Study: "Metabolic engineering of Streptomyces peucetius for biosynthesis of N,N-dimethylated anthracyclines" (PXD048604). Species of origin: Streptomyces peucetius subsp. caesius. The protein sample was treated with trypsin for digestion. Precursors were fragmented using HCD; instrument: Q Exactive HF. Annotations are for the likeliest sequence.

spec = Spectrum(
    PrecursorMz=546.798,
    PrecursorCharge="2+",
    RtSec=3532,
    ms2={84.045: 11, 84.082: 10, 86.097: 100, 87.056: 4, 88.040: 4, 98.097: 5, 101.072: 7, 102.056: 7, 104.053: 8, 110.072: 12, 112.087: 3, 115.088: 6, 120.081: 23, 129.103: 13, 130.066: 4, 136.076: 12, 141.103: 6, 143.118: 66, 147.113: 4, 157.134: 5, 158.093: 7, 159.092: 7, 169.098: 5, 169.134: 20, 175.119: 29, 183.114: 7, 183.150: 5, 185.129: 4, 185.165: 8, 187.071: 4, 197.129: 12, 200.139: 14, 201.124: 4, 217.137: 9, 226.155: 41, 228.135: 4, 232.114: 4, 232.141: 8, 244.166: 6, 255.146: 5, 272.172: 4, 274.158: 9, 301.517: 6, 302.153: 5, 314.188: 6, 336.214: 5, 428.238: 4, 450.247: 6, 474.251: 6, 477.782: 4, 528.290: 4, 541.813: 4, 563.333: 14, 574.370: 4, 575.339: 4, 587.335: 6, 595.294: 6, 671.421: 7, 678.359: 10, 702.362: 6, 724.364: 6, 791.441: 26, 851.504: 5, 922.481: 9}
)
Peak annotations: imm L/I 86.097, imm D 88.040, imm M 104.053, imm R-NH3 112.087, imm F 120.081, a(1) 143.118, int(IA-CO) 157.134, y(1)-NH3 158.093, y(1) 175.119, int(IA) 185.129, a(2) 274.158, b(2) 302.153, y(4) 450.247, y(5) 563.333, y(6) 678.359, y(7) 791.441, y(8) 922.481
First choice: (+57.02)-LMLDIAGFR
Probability correct: 0.85
Could also be: nothing close
Calculated mass: 1091.5798 Da | Matched intensity: 48% | Bond coverage: 6 of 8 | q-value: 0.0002 | Neutral mass: 1091.581 Da